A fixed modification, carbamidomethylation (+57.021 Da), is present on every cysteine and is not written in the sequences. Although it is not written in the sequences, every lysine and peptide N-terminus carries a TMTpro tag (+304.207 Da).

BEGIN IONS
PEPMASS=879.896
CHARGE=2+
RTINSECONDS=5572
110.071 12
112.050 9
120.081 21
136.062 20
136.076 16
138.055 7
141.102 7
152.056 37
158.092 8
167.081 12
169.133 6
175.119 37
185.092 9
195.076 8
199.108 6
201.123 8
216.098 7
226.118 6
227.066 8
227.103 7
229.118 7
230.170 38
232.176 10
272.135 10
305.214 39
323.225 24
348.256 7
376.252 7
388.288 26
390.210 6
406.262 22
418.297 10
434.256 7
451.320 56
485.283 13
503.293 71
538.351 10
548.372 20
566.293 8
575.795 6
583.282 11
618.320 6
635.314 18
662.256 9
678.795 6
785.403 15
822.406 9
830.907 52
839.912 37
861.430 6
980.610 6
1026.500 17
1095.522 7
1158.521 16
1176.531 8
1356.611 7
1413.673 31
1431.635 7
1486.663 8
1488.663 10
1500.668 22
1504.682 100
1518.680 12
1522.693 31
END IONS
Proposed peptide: TCS[Phospho]FGGFDLTNR (0.99)
PTMs: phosphorylation on S3
Backbone bonds with an ion: 8 of 11
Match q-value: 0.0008
Source protein: SAM and SH3 domain-containing protein 1 (Sash1, P59808)
Position in protein: 398-409
Organism: Mus musculus
Peaks accounted for: [(503.293, "y4"), (830.907, "precursor-H3PO4^2"), (305.214, "tag ion"), (175.119, "y1"), (406.262, "b1"), (120.081, "F immonium"), (635.314, "b3-H3PO4"), (1026.500, "y9"), (1158.521, "b8-H3PO4"), (485.283, "y4-H2O"), (272.135, "y2-NH3"), (822.406, "y7"), (566.293, "b2"), (158.092, "y1-NH3"), (1095.522, "y10-H3PO4"), (618.320, "y5"), (390.210, "y3")]

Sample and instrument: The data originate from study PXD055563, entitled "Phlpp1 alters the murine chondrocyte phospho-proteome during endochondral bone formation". The sample was sourced from Mus musculus. The sample: material: chondrocytes; extract: phosphopeptide enriched (Fe-NTA); fraction: 09. The proteins were cleaved with trypsin. The mass spectrometer was Orbitrap Fusion Lumos.